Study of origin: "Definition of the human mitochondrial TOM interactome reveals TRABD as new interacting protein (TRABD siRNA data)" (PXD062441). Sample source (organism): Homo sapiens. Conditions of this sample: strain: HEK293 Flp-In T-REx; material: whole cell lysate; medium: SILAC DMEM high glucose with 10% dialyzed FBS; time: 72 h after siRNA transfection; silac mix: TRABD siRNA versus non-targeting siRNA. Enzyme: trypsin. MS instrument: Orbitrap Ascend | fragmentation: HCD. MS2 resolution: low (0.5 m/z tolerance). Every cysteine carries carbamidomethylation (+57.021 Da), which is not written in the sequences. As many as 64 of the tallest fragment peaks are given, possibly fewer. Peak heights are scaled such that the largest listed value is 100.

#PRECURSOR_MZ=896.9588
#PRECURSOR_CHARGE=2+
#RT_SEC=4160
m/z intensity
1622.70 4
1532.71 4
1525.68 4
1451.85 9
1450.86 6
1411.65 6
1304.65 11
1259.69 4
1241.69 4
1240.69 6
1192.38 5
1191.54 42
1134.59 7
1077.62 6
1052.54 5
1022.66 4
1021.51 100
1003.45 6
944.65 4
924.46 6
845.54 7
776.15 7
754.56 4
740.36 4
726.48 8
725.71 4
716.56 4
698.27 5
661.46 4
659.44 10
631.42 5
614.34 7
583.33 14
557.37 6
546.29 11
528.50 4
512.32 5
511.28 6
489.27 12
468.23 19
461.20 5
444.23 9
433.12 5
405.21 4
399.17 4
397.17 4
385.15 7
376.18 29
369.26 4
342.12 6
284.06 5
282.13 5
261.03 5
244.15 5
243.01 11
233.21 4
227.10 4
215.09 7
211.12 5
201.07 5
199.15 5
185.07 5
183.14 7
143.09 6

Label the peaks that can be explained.
ion	m/z
y1 +R(+10)	185.07
y2 +P	282.13
y3 +W	468.23
y4 +D	583.33
y5 +D	698.27
y7 +PE	924.46
y8 +P	1021.51
y8^2	511.28
y9 +L	1134.59
y10 +G	1191.54
y11 +I	1304.65
y13 +DL	1532.71
b3 +IFD	376.18
b4 +L	489.27
b6 +IG	659.44
y8-H2O	1003.45
b7-H2O	754.56
b10-H2O	1077.62
a2	233.21
a4	461.20
a6	631.42
y8 M+1	1022.66
y10 M+1	1192.38

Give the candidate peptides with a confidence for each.
IFDLIGLPPEDDWPR(+10) 99%

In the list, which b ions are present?
b3, b4 and b6.

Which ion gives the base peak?
m/z 1021.51 is y8: the last 8 residues (PPEDDWPR), charge 1+.